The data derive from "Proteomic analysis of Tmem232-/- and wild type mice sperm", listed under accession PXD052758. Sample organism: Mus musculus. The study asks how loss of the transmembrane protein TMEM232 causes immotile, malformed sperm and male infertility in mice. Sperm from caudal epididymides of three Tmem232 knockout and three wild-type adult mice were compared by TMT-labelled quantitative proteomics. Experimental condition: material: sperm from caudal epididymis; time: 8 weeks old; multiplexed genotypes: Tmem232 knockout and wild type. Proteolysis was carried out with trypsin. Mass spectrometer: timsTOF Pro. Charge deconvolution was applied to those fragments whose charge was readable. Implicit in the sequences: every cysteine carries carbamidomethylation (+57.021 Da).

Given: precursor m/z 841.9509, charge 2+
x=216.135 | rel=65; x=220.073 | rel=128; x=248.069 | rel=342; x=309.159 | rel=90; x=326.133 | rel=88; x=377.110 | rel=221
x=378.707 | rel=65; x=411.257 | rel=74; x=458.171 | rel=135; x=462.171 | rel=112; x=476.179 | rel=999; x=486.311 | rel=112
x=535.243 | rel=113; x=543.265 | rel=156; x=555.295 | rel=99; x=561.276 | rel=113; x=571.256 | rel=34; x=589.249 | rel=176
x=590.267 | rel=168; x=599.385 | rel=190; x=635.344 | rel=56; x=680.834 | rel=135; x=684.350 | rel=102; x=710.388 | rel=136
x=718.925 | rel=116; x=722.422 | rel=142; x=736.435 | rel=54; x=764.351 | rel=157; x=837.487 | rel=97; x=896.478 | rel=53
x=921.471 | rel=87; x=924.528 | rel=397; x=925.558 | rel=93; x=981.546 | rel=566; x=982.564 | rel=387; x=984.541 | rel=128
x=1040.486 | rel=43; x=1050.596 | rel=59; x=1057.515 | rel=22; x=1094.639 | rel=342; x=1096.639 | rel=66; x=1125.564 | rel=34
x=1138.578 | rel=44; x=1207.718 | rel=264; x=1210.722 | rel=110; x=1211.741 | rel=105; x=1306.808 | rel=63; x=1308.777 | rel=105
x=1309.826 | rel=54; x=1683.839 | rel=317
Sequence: SCEVIIGSTHILTPR, probability 99%
Chemical formula: C72H123N21O23S; Theoretical neutral mass: 1681.8821 Da; Precursor mass error: +3.0 ppm; Intensity explained: 52%; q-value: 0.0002; Source protein: Syntaxin-binding protein 3 (Stxbp3, Q60770); Position in protein: 557-571; Protein's organism: Mus musculus; Neutral mass: 1681.887 Da; Order taken from the database: S1-C2, L12-R15
Fragment annotation:
x=216.135 | rel=65 | ann=unassigned; x=220.073 | rel=128 | ann=a2; x=248.069 | rel=342 | ann=b2; x=309.159 | rel=90 | ann=unassigned; x=326.133 | rel=88 | ann=unassigned; x=377.110 | rel=221 | ann=b3
x=378.707 | rel=65 | ann=unassigned; x=411.257 | rel=74 | ann=unassigned; x=458.171 | rel=135 | ann=b4-H2O; x=462.171 | rel=112 | ann=unassigned; x=476.179 | rel=999 | ann=b4; x=486.311 | rel=112 | ann=y4
x=535.243 | rel=113 | ann=unassigned; x=543.265 | rel=156 | ann=unassigned; x=555.295 | rel=99 | ann=unassigned; x=561.276 | rel=113 | ann=unassigned; x=571.256 | rel=34 | ann=b5-H2O; x=589.249 | rel=176 | ann=unassigned
x=590.267 | rel=168 | ann=unassigned; x=599.385 | rel=190 | ann=y5; x=635.344 | rel=56 | ann=unassigned; x=680.834 | rel=135 | ann=unassigned; x=684.350 | rel=102 | ann=b6-H2O; x=710.388 | rel=136 | ann=unassigned
x=718.925 | rel=116 | ann=unassigned; x=722.422 | rel=142 | ann=unassigned; x=736.435 | rel=54 | ann=y6; x=764.351 | rel=157 | ann=unassigned; x=837.487 | rel=97 | ann=y7; x=896.478 | rel=53 | ann=unassigned
x=921.471 | rel=87 | ann=unassigned; x=924.528 | rel=397 | ann=y8; x=925.558 | rel=93 | ann=unassigned; x=981.546 | rel=566 | ann=y9; x=982.564 | rel=387 | ann=unassigned; x=984.541 | rel=128 | ann=unassigned
x=1040.486 | rel=43 | ann=unassigned; x=1050.596 | rel=59 | ann=unassigned; x=1057.515 | rel=22 | ann=unassigned; x=1094.639 | rel=342 | ann=y10; x=1096.639 | rel=66 | ann=unassigned; x=1125.564 | rel=34 | ann=unassigned
x=1138.578 | rel=44 | ann=unassigned; x=1207.718 | rel=264 | ann=y11; x=1210.722 | rel=110 | ann=unassigned; x=1211.741 | rel=105 | ann=unassigned; x=1306.808 | rel=63 | ann=y12; x=1308.777 | rel=105 | ann=unassigned
x=1309.826 | rel=54 | ann=unassigned; x=1683.839 | rel=317 | ann=unassigned